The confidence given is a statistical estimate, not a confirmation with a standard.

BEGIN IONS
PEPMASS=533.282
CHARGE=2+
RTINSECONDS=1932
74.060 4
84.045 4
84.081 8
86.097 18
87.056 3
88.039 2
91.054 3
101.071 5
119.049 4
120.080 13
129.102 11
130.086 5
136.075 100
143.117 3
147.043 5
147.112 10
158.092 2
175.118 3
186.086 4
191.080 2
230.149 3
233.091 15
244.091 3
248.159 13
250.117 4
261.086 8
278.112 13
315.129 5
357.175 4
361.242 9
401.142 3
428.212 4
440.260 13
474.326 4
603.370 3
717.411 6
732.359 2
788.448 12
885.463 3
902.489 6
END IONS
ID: YNANELLTK [99%]
Molecular formula: C47H76N12O16; Monoisotopic mass: 1064.5502 Da; Explained intensity: 78%; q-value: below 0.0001; Taxon: Phaeodactylum tricornutum; Measured neutral mass: 1064.549 Da
Peak identities: 74.060 = imm. T, 84.045 = imm. E-H2O, 84.081 = imm. K-NH3, 86.097 = imm. L/I, 87.056 = imm. N, 129.102 = y1-H2O, 130.086 = y1-NH3, 136.075 = imm. Y, 147.112 = y1, 158.092 = internal NA-CO, 186.086 = internal NA, 230.149 = y2-H2O, 244.091 = internal NE, 248.159 = y2, 250.117 = a2, 261.086 = b2-NH3, 278.112 = b2, 315.129 = internal ANE, 357.175 = internal NEL, 361.242 = y3, 428.212 = internal ANEL, 474.326 = y4, 603.370 = y5, 717.411 = y6, 788.448 = y7, 885.463 = y8-NH3, 902.489 = y8

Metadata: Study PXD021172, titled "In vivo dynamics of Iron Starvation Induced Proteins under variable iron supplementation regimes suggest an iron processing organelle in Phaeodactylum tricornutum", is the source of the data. Sample organism: Phaeodactylum tricornutum. Experimental condition: material: cells. The digestion used trypsin. Tandem mass spectra were obtained on Q Exactive Plus.